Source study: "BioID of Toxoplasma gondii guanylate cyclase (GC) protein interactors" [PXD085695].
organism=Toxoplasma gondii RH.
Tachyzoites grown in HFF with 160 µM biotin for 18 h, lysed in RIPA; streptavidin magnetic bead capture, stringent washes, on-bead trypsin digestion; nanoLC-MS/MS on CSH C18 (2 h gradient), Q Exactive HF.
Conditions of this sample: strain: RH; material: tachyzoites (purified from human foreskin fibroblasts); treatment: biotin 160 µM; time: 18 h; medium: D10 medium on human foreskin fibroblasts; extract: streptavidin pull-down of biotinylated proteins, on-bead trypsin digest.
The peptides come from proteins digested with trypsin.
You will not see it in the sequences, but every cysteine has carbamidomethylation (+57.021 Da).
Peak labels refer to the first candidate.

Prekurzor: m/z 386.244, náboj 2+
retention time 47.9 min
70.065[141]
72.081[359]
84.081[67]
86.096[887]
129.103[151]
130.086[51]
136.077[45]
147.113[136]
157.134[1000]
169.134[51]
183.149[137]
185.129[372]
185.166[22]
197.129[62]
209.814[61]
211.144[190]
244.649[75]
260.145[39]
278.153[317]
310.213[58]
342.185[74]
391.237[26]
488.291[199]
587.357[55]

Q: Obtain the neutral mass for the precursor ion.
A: 770.473 Da, which is the difference m/z − 1.00728 multiplied by 2.

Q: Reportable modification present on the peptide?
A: No.

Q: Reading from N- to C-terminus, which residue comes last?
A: It is lysine (K).

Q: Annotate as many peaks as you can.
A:
m/z 157.134: a2
m/z 86.096: imm L/I
m/z 185.129: b2
m/z 72.081: imm V
m/z 278.153: y2
m/z 488.291: y4
m/z 211.144: internal PI
m/z 129.103: y1-H2O
m/z 70.065: imm P
m/z 183.149: internal PI-CO
m/z 147.113: y1
m/z 244.649: y4^2
m/z 342.185: internal PIM
m/z 84.081: imm K-NH3
m/z 197.129: internal VP
m/z 310.213: internal IVP
m/z 587.357: y5
m/z 130.086: y1-NH3
m/z 169.134: internal VP-CO
m/z 260.145: y2-H2O
m/z 391.237: y3

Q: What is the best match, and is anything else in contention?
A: AIVPIMK
How sure: 0.99

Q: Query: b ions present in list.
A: b2.

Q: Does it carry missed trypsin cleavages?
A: None present.

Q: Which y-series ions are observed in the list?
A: y1, y2, y3, y4 and y5.